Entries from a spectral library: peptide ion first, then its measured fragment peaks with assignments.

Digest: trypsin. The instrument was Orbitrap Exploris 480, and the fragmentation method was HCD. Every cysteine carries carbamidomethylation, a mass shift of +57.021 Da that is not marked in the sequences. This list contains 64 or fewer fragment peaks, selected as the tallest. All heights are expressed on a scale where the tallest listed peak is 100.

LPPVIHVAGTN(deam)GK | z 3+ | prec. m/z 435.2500
102.055 14
104.052 9
110.071 25 immonium H
120.081 100
126.055 17
129.102 37 y1-H2O
130.086 10 y1-NH3
136.075 16
143.117 9
147.113 23 y1
157.133 10
169.133 14
171.076 21
175.119 48
182.044 9
183.149 31 a2
189.087 29
197.128 20
199.071 10
199.180 13
201.123 8
204.134 29 y2
210.950 12
211.144 14 b2
217.081 14
219.149 48
220.117 19
221.102 18
247.143 11
248.114 24
249.097 61
260.196 9
288.203 18
321.191 9
321.691 29
361.195 10
362.181 13
426.214 11
465.758 14
474.275 16
476.271 10
494.268 9
508.250 60
522.301 21
543.261 11
543.762 12
544.311 10
547.303 33 y11^2
548.264 22 y6
559.308 17
574.350 10
587.357 8
595.828 13 y12^2
621.335 59
623.305 54
640.285 11
642.376 19
647.335 15 y7
666.358 8
722.375 19
755.319 32
756.313 12
784.388 15 y8
897.474 9 y9
Chance of being right: 0.95

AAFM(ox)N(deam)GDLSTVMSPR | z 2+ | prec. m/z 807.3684
120.081 70 immonium F
129.102 37
136.076 28
147.113 22
175.119 13 y1
200.139 15
214.086 19
228.134 19
245.129 14
260.196 45
272.124 12
272.170 21 y2
290.150 41 b3
295.110 9
334.177 16
336.118 21
342.177 8 y3-NH3
359.204 27 y3
373.279 36
392.150 9
394.177 8
401.202 12
407.192 31
435.186 36
437.185 13 b4
449.203 52
490.246 20 y4
503.254 12 y9^2
520.274 30
534.293 9
548.273 50
562.287 39
589.316 11 y5
593.365 100
633.362 24
643.345 10
661.354 30
662.795 9 y12^2
663.298 11 y12^2 M+1
690.363 16 y6
708.391 11
736.327 11 y13^2
744.381 12
777.387 43 y7
789.460 20
803.367 14
890.477 19 y8
899.461 9
902.452 9
907.375 9
915.504 15
963.458 11
989.444 10
1005.495 16 y9
1016.510 9
1062.523 16 y10
1103.487 10
1104.486 18
1129.568 8
1177.554 76 y11
1193.563 11
1324.574 14 y12
1325.606 10
1386.724 10
Chance of being right: 0.99

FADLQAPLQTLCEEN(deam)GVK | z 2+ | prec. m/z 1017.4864
101.071 6 immonium Q
120.081 13 immonium F
147.113 7 y1
183.150 7
186.088 6
201.123 7
211.144 6
219.112 10 b2
242.149 14
303.204 7 y3
313.188 6 int(LQA)
314.145 11
332.195 9
334.139 48 b3
357.175 11
399.237 7
405.177 6
410.204 8
418.231 8 y4
419.228 13 a4
427.231 8
428.213 15 int(ADLQ)
447.223 13 b4
516.214 6
518.263 6
547.285 7
575.281 12 b5
586.288 8
587.276 13
601.313 6
630.304 6
646.322 18 b6
676.321 7 y6
836.356 8 y7
863.419 8
920.478 10
976.488 6
977.505 7
1021.534 9
1022.534 9
1050.496 9 y9
1051.468 11
1087.495 6
1100.464 11
1119.569 11
1129.580 9
1161.583 9
1178.555 6 y10
1192.561 17
1193.567 27
1292.624 6
1305.668 8
1306.660 10
1371.669 7 y12-NH3
1388.681 49 y12
1389.675 100
1424.792 6
1459.713 15 y13
1460.713 40
1477.699 15
1525.803 7
1571.751 7
1588.765 10
1608.751 11
Chance of being right: 0.90